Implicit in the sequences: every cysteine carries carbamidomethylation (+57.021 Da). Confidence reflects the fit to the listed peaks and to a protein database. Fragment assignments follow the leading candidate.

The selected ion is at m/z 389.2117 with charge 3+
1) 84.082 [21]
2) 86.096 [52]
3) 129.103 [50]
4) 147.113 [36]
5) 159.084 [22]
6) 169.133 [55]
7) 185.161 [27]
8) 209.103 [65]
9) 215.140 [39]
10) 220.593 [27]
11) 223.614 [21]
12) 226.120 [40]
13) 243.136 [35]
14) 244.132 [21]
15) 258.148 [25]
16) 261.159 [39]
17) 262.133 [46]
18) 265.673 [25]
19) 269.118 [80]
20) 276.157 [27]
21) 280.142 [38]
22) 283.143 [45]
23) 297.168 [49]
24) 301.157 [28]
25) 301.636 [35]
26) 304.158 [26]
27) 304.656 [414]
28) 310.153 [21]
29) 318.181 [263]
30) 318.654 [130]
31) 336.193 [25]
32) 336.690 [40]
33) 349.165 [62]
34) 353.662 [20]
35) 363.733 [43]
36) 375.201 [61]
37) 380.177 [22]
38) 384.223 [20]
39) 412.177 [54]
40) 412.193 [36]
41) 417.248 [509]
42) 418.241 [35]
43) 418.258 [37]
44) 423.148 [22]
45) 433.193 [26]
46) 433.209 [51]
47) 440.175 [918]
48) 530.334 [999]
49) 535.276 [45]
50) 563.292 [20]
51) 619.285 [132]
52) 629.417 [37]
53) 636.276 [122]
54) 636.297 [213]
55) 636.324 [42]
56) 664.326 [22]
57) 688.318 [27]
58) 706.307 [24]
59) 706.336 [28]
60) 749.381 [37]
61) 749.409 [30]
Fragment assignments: 147.113 y1 +K, 261.159 y2 +N, 318.181 y3 +G, 417.248 y4 +V, 530.334 y5 +L, 265.673 y5++, 363.733 y7++ +PV, 209.103 b2 +HA, 280.142 b3 +A, 440.175 b4 +C, 220.593 b4++, 269.118 b5++ +P, 636.297 b6 +V, 318.654 b6++, 749.381 b7 +L, 375.201 b7++, 129.103 y1-H2O, 244.132 y2-NH3, 301.157 y3-NH3, 262.133 b3-H2O, 412.177 a4, 84.082 imm K-NH3, 86.096 imm L/I
Putative peptide: HAACPVLVGNK, secure, 99%
Theoretical neutral mass: 1164.6074 Da
Explained intensity: 68%
Bonds covered: 9 of 10
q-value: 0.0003
Organism: Homo sapiens
Measured neutral mass: 1164.613 Da
Residues the ladder does not order: H1-A2

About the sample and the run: Species of origin: Homo sapiens. The proteins underwent trypsin digestion. Instrument: TripleTOF 5600.